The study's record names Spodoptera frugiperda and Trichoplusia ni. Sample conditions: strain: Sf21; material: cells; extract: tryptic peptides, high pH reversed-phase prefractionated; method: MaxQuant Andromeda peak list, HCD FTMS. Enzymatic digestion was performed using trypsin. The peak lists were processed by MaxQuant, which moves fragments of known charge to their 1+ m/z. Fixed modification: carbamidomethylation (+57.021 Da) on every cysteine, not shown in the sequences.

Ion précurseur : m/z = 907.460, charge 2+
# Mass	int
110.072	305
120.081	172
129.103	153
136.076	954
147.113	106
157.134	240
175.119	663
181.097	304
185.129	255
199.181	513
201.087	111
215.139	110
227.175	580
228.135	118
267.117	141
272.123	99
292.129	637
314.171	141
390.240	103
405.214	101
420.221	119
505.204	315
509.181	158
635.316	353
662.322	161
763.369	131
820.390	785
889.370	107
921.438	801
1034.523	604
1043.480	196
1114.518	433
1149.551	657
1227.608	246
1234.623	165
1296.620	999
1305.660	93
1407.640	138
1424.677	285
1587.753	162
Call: LLYQFDLTGTNQSSAR
Conf.: confident
Chemical formula: C79H124N22O27 | Share of listed intensity explained: 68% | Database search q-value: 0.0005
Assignments:
mz,ion
120.081,immonium F
136.076,immonium Y
175.119,y1
199.181,a2
215.139,int(LT)
227.175,b2
292.129,int(YQ)
390.240,b3
405.214,int(LYQ)
420.221,y4
662.322,y6
763.369,y7
820.390,y8
921.438,y9
1034.523,y10
1149.551,y11
1296.620,y12
1407.640,y13-NH3
1424.677,y13
1587.753,y14